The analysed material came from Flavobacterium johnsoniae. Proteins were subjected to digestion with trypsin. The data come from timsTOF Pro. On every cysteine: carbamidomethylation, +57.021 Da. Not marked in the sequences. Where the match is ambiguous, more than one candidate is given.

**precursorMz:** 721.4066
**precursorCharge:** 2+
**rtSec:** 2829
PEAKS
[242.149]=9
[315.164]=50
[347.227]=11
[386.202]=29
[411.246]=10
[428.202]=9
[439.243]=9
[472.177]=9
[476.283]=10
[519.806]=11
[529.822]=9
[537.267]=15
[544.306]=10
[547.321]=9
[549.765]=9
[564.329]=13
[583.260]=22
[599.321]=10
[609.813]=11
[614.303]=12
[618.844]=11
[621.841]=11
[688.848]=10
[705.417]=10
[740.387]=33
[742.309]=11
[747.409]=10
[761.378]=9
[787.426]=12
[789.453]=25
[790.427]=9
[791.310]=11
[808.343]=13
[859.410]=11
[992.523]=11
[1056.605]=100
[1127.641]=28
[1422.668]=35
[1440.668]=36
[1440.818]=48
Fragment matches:
mz,ion
347.227,y3
789.453,y7
1056.605,y10
1127.641,y11
564.329,y11^2+
315.164,b3
386.202,b4
740.387,b8
519.806,y10-H2O^2+
537.267,b6-NH3
242.149,IQ internal
Candidates:
- SVQAPAVSIQNTVK (strong)
Modifications: none
Elemental formula: C62H108N18O21
Monoisotopic mass: 1440.7936 Da
Cleavages seen: 5 of 13
Source protein: S1 motif domain-containing protein (SAMN05444388_101924, A0A1M5HMM2)
Observed mass: 1440.799 Da
Residues whose order the peaks leave open: S1-Q3, P5-V7, I9-N11, T12-K14